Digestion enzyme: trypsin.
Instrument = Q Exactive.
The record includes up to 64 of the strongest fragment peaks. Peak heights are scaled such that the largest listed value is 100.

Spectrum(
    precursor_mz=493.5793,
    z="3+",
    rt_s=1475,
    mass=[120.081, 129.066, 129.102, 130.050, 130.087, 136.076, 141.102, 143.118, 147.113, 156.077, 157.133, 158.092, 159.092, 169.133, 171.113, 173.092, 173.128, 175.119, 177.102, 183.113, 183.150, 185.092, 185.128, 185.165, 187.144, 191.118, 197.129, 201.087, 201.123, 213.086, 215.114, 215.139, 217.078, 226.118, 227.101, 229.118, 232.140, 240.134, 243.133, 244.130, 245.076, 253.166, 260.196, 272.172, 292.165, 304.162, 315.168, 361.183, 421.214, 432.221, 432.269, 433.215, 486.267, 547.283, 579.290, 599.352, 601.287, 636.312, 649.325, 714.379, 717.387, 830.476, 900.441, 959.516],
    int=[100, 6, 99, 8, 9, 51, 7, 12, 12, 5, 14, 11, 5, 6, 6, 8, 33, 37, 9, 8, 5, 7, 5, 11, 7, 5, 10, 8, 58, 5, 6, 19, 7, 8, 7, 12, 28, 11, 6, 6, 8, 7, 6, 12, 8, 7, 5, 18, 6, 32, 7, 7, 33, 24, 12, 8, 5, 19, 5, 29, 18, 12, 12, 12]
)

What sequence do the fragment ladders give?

Neutral mass 1477.716 Da (precursor m/z 493.5793, 3+).

Reading from the C-terminal end, the y series starts at water plus a proton (19.018):
y1 175.119: +156.101 = R
y2 232.140: +57.021 = G
y3 361.183: +129.043 = E
y4 432.221: +71.038 = A
y5 579.290: +147.069 = F
y6 636.312: +57.022 = G
From the last y ion up to MH+: 842.41 = a gap, not read here

b ions, from the N-terminus, starting at a proton (1.007):
b? 486.267: +485.260 = a gap, not read here
b? 599.352: +113.085 = L/I
b? 714.379: +115.027 = D
b? 900.441: +186.062 = a gap consistent with W, or A + D, or E + G

Given the precursor mass, the b ion at 714.379 and the y ion at 636.312 break bonds that are 129.04 apart: E

Combined: [485.260 Da]LDEGFAEGR. These steps give only the mass of each gap. I and L are not distinguished.

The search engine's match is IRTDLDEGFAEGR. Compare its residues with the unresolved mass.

IRTD weighs 485.260, for the gap of 485.260.
Peptide mass: 1477.716 Da (calculated).

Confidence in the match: secure
Assignments: {"y1": 175.119, "y2": 232.140, "y3": 361.183, "y4": 432.221, "y5": 579.290, "y6": 636.312, "b4": 486.267, "b5": 599.352, "b6": 714.379, "b8": 900.441, "y1-NH3": 158.092, "y2-NH3": 215.114, "b2-NH3": 253.166, "imm. F": 120.081}